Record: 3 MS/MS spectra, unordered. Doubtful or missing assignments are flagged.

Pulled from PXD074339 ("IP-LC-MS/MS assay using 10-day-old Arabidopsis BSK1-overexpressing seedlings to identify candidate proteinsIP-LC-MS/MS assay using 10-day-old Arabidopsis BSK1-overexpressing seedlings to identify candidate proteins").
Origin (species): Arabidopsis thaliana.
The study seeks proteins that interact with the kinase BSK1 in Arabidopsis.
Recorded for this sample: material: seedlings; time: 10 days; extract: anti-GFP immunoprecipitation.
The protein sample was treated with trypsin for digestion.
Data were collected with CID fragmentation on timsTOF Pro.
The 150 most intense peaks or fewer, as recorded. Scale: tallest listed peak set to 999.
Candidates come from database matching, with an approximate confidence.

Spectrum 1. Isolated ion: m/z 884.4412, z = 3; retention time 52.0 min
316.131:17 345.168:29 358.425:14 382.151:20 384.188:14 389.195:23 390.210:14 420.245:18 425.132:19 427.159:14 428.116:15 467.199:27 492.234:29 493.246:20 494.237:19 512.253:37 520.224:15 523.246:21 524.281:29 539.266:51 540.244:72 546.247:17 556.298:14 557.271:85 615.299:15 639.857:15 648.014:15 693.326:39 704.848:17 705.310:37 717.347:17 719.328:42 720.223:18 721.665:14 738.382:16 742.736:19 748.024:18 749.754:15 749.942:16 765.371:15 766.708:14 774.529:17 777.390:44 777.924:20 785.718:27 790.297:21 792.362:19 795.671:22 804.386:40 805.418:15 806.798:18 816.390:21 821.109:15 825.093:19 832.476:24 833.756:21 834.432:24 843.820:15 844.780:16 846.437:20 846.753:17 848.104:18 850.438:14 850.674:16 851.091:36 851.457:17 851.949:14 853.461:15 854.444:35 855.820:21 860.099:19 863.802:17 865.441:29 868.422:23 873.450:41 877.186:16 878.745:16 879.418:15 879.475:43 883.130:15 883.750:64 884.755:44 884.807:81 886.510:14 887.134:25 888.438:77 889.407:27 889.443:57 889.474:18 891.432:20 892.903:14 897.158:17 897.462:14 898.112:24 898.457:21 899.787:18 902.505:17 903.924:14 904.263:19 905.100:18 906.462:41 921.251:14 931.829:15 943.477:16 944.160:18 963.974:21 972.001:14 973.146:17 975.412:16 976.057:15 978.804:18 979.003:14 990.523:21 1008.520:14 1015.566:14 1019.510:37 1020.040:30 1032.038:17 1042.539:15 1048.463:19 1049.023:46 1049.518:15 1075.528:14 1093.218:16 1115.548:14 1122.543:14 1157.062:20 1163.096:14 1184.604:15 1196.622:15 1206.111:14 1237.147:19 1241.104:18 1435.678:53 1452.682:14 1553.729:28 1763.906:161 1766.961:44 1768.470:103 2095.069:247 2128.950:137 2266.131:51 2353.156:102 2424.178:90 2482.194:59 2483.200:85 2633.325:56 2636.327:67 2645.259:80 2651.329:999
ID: GLAGSGNPAYPGGPFFNPLGFGK[Carbamidomethyl]DEK 0.20 or GLAGSGNPAYPGGPFFNPLGFGKDE[Carbamidomethyl]K 0.05 or GLAGSGNPAYPGGPFFNPLGFGKD[Carbamidomethyl]EK 0.05 or something else 0.70
Matched peaks under the best match:
316.13	int GSGN
524.28	y(9)++
539.27	b(7)-H2O+
540.24	b(7)-NH3+
557.27	b(7)+
805.42	y(14)++
865.44	y(25)+++
873.45	y(16)-H2O++
888.44	b(10)+
889.44	b(10)+ iso1
963.97	y(17)++
1122.54	b(23)-NH3++
1241.10	y(24)++
1763.91	y(16)+
2095.07	y(19)+
2266.13	y(21)+
2353.16	y(22)+
2651.33	precursor+

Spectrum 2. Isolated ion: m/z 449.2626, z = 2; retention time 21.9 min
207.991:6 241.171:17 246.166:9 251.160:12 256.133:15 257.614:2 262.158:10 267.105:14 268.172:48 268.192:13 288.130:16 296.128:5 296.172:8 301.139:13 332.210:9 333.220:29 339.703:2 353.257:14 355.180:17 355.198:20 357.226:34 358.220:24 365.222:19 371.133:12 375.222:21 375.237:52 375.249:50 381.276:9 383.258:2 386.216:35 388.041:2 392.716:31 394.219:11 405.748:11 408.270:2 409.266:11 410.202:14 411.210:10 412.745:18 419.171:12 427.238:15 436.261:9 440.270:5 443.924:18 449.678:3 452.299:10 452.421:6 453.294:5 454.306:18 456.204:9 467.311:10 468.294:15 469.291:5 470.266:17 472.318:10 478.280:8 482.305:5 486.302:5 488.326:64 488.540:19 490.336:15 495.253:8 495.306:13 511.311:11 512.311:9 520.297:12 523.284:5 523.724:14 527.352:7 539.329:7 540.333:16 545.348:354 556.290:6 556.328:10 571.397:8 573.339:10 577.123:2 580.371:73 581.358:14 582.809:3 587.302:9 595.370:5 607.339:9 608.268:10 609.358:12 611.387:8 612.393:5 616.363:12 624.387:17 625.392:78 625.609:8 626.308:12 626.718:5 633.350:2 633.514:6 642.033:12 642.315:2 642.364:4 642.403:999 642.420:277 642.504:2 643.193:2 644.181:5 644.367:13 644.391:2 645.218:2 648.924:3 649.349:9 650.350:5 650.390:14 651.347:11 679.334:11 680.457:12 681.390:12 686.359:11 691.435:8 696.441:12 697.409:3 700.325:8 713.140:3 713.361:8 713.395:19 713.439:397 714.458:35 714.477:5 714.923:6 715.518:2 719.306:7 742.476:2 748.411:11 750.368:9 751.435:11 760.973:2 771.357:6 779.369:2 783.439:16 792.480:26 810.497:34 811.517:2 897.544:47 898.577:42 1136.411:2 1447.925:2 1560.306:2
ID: SPAPGIISR 0.99
Matched peaks:
256.13	b(3)+
262.16	y(2)+
268.17	int PGI
357.23	y(7)++
358.22	y(3)-NH3+
375.24	y(3)+
405.75	y(8)++
410.20	b(5)+
436.26	int PAPGI
440.27	precursor-H2O++
488.33	y(4)+
545.35	y(5)+
624.39	y(6)-H2O+
642.40	y(6)+
713.44	y(7)+
792.48	y(8)-H2O+
810.50	y(8)+

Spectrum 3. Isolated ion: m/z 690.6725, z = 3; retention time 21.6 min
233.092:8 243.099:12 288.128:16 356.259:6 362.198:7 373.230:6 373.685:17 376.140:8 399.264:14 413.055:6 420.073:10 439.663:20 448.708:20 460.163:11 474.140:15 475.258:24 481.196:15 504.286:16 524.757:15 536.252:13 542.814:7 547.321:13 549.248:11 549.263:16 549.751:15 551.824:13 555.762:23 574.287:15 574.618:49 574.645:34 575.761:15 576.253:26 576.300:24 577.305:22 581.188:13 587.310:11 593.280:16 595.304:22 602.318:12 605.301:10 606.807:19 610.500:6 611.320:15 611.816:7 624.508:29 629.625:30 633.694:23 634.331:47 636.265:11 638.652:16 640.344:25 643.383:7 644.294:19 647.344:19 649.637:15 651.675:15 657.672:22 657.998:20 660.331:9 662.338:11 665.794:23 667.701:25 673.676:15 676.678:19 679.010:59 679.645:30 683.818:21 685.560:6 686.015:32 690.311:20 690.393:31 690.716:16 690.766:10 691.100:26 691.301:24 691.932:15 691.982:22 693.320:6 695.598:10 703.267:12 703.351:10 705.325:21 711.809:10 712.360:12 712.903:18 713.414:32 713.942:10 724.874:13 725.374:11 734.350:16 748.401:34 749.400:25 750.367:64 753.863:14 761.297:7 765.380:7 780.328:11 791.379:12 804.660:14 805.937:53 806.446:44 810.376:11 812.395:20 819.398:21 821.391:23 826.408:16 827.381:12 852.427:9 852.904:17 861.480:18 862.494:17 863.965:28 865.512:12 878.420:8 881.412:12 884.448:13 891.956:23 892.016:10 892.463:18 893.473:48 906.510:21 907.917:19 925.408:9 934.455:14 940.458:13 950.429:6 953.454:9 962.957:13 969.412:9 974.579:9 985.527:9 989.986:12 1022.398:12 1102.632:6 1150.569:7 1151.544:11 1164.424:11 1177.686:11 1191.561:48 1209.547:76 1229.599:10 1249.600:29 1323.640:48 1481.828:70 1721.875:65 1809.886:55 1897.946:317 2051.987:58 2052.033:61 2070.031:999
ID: TADGDEGGKHQLITATVN[Deamidated]GGK 0.85 or something else 0.15
Matched peaks:
288.13	b(3)+
399.26	int LITA
475.26	y(5)+
542.81	y(11)-H2O++
551.82	y(11)++
576.30	y(6)+
647.34	y(7)+
703.27	b(8)+
703.35	b(14)-H2O++
712.36	b(14)++
712.90	y(14)++
748.40	y(8)+
749.40	y(8)+ iso1
805.94	y(16)++
861.48	y(9)+
891.96	y(18)++
892.46	y(18)++ iso1
940.46	y(19)-H2O++
953.45	b(20)-H2O++
974.58	y(10)+
1102.63	y(11)+
1191.56	b(12)-H2O+
1209.55	b(12)+
1481.83	y(15)+
1809.89	b(18)+
1897.95	y(19)+
2070.03	precursor+